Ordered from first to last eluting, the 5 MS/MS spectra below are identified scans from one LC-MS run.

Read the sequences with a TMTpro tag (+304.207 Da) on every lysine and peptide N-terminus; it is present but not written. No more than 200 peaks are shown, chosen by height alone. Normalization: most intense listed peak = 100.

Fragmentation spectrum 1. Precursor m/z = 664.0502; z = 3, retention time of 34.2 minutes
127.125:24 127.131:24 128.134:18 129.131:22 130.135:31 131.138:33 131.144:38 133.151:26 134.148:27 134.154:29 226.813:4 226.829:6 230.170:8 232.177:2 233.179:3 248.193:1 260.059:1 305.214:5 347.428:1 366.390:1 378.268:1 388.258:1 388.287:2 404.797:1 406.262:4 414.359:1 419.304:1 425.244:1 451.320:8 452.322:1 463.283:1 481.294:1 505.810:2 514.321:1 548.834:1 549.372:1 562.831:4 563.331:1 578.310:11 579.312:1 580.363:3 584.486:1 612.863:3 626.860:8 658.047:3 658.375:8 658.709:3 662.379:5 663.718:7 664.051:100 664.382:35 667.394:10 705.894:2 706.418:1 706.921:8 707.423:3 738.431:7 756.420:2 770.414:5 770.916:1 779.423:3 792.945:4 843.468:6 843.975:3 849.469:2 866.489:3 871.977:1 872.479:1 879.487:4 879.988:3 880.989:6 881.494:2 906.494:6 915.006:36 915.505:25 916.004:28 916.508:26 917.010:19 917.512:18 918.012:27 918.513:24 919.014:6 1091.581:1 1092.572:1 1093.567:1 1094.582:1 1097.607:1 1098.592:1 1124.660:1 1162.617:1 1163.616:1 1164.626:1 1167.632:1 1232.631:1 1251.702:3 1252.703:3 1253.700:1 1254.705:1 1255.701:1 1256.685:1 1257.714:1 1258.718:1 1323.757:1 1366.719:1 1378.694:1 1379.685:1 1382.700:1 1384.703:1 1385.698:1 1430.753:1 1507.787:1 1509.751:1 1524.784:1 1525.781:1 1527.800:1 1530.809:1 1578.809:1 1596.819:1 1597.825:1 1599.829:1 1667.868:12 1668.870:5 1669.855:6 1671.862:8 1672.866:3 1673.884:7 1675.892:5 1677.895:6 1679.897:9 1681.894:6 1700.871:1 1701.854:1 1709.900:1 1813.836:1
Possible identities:
1) TGDKNQASEK, confident
Theoretical neutral mass: 1989.1313 Da
Precursor mass error: -1.2 ppm
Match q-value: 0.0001
Explained peaks:
127.13 reporter ion
127.13 reporter ion
128.13 reporter ion
129.13 reporter ion
130.14 reporter ion
131.14 reporter ion
131.14 reporter ion
133.15 reporter ion
134.15 reporter ion
134.15 reporter ion
305.21 tag ion
378.27 a1
406.26 b1
451.32 y1
452.32 y1 13C
463.28 b2
505.81 b4²⁺
562.83 b5²⁺
563.33 b5²⁺ 13C
578.31 b3
579.31 b3 13C
580.36 y2
626.86 b6²⁺
658.05 precursor-H2O³⁺
658.38 precursor-NH3³⁺
658.71 precursor-NH3³⁺ 13C
662.38 b7²⁺
664.05 precursor³⁺
664.38 precursor³⁺ 13C
667.39 y3
705.89 b8²⁺
706.92 y7²⁺
707.42 y7²⁺ 13C
738.43 y4
770.41 b9²⁺
770.92 b9²⁺ 13C
792.95 y9²⁺
849.47 y5-NH3
866.49 y5
1124.66 b5
1252.70 b6
1253.70 b6 13C
1254.71 b6 13C2
1255.70 b6 13C3
1323.76 b7

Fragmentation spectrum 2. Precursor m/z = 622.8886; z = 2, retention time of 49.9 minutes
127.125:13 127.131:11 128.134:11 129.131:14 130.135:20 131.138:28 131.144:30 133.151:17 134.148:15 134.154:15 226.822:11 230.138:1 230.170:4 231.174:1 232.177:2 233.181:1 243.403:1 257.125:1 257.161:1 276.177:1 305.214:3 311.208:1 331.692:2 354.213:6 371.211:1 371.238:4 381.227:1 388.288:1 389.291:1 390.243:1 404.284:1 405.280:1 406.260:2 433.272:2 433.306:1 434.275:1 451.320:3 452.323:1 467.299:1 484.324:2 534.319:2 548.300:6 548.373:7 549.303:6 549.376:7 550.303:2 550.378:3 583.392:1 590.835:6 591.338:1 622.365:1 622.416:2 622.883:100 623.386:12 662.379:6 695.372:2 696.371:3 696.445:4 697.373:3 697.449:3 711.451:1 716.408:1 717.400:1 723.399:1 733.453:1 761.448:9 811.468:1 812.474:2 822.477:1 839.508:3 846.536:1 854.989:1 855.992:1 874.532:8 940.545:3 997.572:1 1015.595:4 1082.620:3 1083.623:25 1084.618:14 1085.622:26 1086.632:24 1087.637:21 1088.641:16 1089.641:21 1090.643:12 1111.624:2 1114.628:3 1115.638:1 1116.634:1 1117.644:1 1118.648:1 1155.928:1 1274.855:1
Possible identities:
1) TQQVLPVR, confident
Theoretical neutral mass: 1243.7573 Da
Precursor mass error: +4.3 ppm
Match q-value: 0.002
Explained peaks:
127.13 reporter ion
127.13 reporter ion
128.13 reporter ion
129.13 reporter ion
130.14 reporter ion
131.14 reporter ion
131.14 reporter ion
133.15 reporter ion
134.15 reporter ion
134.15 reporter ion
257.16 y2-NH3
305.21 tag ion
354.21 y3-NH3
371.24 y3
406.26 b1
467.30 y4-NH3
484.32 y4
534.32 b2
583.39 y5
622.88 precursor²⁺
623.39 precursor²⁺ 13C
662.38 b3
711.45 y6
733.45 a4
761.45 b4
822.48 y7-NH3
839.51 y7
846.54 a5
874.53 b5

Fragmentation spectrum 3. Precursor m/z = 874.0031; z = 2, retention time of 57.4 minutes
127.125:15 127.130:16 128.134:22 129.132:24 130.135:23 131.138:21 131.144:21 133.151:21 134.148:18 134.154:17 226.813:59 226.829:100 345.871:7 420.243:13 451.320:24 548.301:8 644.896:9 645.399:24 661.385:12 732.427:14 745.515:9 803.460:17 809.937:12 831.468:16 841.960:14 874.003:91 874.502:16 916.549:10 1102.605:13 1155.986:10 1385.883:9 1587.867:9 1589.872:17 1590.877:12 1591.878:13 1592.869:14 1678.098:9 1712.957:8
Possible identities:
1) DQLAAIADGHK, confident
Theoretical neutral mass: 1745.9921 Da
Precursor mass error: -0.3 ppm
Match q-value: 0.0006
Explained peaks:
127.13 reporter ion
127.13 reporter ion
128.13 reporter ion
129.13 reporter ion
130.14 reporter ion
131.14 reporter ion
131.14 reporter ion
133.15 reporter ion
134.15 reporter ion
134.15 reporter ion
420.24 b1
451.32 y1
548.30 b2
645.40 y3
661.39 b3
732.43 b4
803.46 b5
831.47 y5
874.00 precursor²⁺
874.50 precursor²⁺ 13C
916.55 b6
1102.61 b8

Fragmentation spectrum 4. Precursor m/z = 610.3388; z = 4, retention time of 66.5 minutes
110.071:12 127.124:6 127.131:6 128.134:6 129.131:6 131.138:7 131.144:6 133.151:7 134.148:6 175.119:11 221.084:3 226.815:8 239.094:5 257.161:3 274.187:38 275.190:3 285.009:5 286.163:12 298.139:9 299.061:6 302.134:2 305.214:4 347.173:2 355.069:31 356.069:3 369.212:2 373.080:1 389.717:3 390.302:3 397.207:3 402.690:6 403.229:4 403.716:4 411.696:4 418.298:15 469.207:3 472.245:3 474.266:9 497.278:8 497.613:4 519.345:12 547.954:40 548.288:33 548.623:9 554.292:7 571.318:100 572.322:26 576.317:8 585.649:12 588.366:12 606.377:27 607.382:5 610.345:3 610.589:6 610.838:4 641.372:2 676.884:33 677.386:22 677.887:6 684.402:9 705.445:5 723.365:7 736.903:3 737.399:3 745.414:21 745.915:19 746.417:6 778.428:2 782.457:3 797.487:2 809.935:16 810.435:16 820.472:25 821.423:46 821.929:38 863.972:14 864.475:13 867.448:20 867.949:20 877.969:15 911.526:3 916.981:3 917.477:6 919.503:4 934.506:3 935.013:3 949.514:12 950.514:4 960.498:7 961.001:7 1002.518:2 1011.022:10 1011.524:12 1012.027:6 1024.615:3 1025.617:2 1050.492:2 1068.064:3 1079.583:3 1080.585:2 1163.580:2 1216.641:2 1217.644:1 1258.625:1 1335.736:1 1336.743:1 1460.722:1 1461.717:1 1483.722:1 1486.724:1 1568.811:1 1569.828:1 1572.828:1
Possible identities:
1) LTSVDEHGDRLNIIPAEVR, confident
Theoretical neutral mass: 2437.3250 Da
Precursor mass error: +0.5 ppm
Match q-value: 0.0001
Explained peaks:
110.07 Imm-H
127.12 reporter ion
127.13 reporter ion
128.13 reporter ion
129.13 reporter ion
131.14 reporter ion
131.14 reporter ion
133.15 reporter ion
134.15 reporter ion
175.12 y1
257.16 y2-NH3
274.19 y2
275.19 y2 13C
286.16 y5²⁺
298.14 int PAE
302.13 int SVD
305.21 tag ion
390.30 a1
397.21 int PAEV
403.23 y3
418.30 b1
472.25 b10³⁺
474.27 y4
497.28 y13³⁺
497.61 y13³⁺ 13C
519.35 b2
547.95 b12³⁺
548.29 b12³⁺ 13C
548.62 b12³⁺ 13C2
554.29 y5-NH3
571.32 y5
572.32 y5 13C
585.65 b13³⁺
588.37 b3-H2O
606.38 b3
607.38 b3 13C
676.88 y12²⁺
677.39 y12²⁺ 13C
677.89 y12²⁺ 13C2
684.40 y6
705.45 b4
736.90 y13-NH3²⁺
737.40 y13-NH3²⁺ 13C
745.41 y13²⁺
745.92 y13²⁺ 13C
746.42 y13²⁺ 13C2
797.49 y7
809.94 y14²⁺
810.44 y14²⁺ 13C
820.47 b5
821.42 b12²⁺
821.93 b12²⁺ 13C
867.45 y15²⁺
867.95 y15²⁺ 13C
877.97 b13²⁺
911.53 y8
916.98 y16²⁺
917.48 y16²⁺ 13C
934.51 b14²⁺
935.01 b14²⁺ 13C
949.51 b6
950.51 b6 13C
960.50 y17²⁺
961.00 y17²⁺ 13C
1011.02 y18²⁺
1011.52 y18²⁺ 13C
1012.03 y18²⁺ 13C2
1024.62 y9
1025.62 y9 13C
1258.63 b9
1335.74 y12-NH3
1336.74 y12-NH3 13C

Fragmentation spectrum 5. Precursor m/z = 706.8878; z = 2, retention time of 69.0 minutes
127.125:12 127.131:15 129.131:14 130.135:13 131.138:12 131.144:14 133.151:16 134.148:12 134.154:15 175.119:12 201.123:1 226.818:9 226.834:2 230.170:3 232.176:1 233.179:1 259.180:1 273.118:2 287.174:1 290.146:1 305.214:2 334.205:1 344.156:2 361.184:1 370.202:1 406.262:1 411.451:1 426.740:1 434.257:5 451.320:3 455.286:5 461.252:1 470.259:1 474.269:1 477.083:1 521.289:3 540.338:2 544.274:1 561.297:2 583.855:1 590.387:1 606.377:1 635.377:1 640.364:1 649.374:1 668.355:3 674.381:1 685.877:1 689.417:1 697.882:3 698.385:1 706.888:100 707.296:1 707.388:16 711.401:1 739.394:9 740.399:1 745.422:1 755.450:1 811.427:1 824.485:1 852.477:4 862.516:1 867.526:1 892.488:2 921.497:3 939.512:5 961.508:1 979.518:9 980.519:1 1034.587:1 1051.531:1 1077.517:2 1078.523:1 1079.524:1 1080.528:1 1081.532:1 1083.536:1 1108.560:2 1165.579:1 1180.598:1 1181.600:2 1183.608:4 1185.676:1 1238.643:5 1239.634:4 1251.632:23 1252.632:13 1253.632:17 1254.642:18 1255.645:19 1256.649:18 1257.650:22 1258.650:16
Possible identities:
1) ESFALSLADR, confident
Theoretical neutral mass: 1411.7632 Da
Precursor mass error: -1.5 ppm
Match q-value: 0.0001
Explained peaks:
127.13 reporter ion
127.13 reporter ion
129.13 reporter ion
130.14 reporter ion
131.14 reporter ion
131.14 reporter ion
133.15 reporter ion
134.15 reporter ion
134.15 reporter ion
175.12 y1
273.12 y2-NH3
290.15 y2
305.21 tag ion
344.16 y3-NH3
361.18 y3
406.26 a1
434.26 b1
474.27 y4
521.29 b2
544.27 y5-NH3
561.30 y5
640.36 a3
668.36 b3
674.38 y6
697.88 precursor-H2O²⁺
698.39 precursor-H2O²⁺ 13C
706.89 precursor²⁺
707.39 precursor²⁺ 13C
711.40 a4
739.39 b4
740.40 b4 13C
745.42 y7
824.49 a5
852.48 b5
892.49 y8
921.50 b6-H2O
939.51 b6
961.51 y9-H2O
979.52 y9
980.52 y9 13C
1034.59 b7-H2O

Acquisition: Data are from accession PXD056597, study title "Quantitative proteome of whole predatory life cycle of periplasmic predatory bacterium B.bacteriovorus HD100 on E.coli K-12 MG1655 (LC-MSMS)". The biological source of the sample is Bdellovibrio bacteriovorus HD100. Recorded for this sample: strain: HD100 and K-12 MG1655; material: cell pellet; genotype: wild type; medium: Ca/HEPES buffer. Proteins were subjected to digestion with trypsin. Instrument | Orbitrap Fusion Lumos.